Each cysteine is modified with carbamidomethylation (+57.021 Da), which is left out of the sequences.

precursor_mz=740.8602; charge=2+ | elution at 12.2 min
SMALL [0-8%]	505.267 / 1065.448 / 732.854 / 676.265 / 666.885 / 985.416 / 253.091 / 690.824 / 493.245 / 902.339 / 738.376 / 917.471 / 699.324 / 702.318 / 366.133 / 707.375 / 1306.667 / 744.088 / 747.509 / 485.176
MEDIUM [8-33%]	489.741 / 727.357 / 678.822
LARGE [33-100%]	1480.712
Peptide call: HDSYATVQYLQR, good, 90%
Mass error: -3.2 ppm; Intensity explained: 52%; Cleavages seen: 3 of 11; Precursor neutral mass: 1479.706 Da; Residues the ladder does not order: H1-D2, S3-V7, Q8-Y9, L10-R12
Assignments:
y5: 707.375
b2: 253.091
b9: 1065.448
b4-H2O: 485.176
precursor: 1480.712

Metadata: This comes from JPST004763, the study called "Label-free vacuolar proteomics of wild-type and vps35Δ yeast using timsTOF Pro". Origin (species): Saccharomyces cerevisiae. Isolated vacuoles digested with the iST kit; label-free DDA-PASEF on a timsTOF Pro; searched against UniProt yeast with PEAKS Studio X at 1% FDR. Sample details: strain: BY4741; material: isolated vacuoles; genotype: vps35 deletion; time: stationary phase. Peptides were produced with trypsin as the protease. Note that the instrument was timsTOF Pro.